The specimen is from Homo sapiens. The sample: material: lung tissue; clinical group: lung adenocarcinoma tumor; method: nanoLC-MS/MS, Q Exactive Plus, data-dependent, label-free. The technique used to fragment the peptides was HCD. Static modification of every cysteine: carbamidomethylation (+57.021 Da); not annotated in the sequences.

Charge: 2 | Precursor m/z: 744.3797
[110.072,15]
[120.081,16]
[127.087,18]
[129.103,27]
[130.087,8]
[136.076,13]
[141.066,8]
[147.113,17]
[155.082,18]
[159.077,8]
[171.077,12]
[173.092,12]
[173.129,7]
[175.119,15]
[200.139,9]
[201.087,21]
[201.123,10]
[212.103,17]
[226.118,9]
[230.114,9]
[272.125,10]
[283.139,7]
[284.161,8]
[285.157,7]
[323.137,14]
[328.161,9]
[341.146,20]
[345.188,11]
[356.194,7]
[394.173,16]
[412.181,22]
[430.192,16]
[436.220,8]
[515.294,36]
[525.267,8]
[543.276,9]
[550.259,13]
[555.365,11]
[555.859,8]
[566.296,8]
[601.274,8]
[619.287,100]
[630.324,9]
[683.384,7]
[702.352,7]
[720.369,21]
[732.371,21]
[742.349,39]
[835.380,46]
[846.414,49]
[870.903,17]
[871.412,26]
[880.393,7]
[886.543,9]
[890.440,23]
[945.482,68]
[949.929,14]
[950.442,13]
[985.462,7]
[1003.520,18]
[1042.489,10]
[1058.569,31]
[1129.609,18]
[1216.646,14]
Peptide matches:
* EAASAIVNLPGCSAK [0.99]
PTMs: only the fixed ones; Share of listed intensity explained: 52%; Bonds covered: 9 of 14; Source protein: Coatomer subunit gamma-1 (COPG1, Q9Y678); Position in protein: 269-283; Observed mass: 1486.745 Da
Annotation: {"y1": 147.11, "y6": 619.29, "y7": 732.37, "y8": 846.41, "y9": 945.48, "y10": 1058.57, "y11": 1129.61, "y12": 1216.65, "b2": 201.09, "b3": 272.13, "b5": 430.19, "b6": 543.28, "y1-H2O": 129.10, "y1-NH3": 130.09, "y2-H2O": 200.14, "y2-NH3": 201.12, "y6-H2O": 601.27, "b4-H2O": 341.15, "b5-H2O": 412.18, "b6-H2O": 525.27, "a2": 173.09, "int PG-CO": 127.09, "int AS-H2O": 141.07, "int PG": 155.08, "int AS": 159.08, "int AAS-H2O": 212.10, "int AAS": 230.11}